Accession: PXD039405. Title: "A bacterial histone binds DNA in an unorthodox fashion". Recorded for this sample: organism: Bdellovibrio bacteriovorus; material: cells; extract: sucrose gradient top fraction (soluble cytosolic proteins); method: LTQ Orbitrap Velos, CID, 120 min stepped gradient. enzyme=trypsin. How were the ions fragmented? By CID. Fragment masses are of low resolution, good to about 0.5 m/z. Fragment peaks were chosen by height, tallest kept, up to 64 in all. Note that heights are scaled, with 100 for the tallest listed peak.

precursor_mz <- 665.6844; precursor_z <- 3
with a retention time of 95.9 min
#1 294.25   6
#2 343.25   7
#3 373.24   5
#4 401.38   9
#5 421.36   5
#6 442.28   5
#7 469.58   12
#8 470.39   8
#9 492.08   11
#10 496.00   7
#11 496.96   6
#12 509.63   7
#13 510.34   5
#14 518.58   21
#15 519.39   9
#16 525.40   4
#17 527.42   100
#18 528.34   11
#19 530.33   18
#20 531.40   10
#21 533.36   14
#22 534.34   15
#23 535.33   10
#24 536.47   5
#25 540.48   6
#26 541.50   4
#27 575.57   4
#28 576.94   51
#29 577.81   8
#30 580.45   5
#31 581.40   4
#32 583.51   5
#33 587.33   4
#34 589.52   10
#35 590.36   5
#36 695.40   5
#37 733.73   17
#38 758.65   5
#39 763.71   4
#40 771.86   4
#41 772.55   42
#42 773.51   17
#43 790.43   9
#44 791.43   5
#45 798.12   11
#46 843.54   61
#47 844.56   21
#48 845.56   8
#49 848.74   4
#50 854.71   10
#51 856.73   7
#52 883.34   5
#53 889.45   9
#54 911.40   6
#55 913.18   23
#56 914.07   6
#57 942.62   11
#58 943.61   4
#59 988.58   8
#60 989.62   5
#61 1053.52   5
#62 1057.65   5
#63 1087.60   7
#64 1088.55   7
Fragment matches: 401.38 is y3, 530.33 is y4, 772.55 is y6, 843.54 is y7, 942.62 is y8, 1057.65 is y9, 695.40 is y12 2+, 856.73 is y14 2+, 913.18 is y15 2+, 1053.52 is b9, 527.42 is b9 2+, 576.94 is b10 2+, 733.73 is b13 2+, 798.12 is b14 2+, 854.71 is b15 2+, 773.51 is y6 M+1, 844.56 is y7 M+1, 943.61 is y8 M+1
Proposed peptides:
* AVLK(+57.02)HC(+57.02)GDDVALEELIR [65%]
* AVLKH(+57.02)C(+57.02)GDDVALEELIR [20%]
These differ only in where the modification sits.
Source protein: Bacterioferritin (B9G79_11270, A0A1Z3N9G4) | Position in protein: 105-121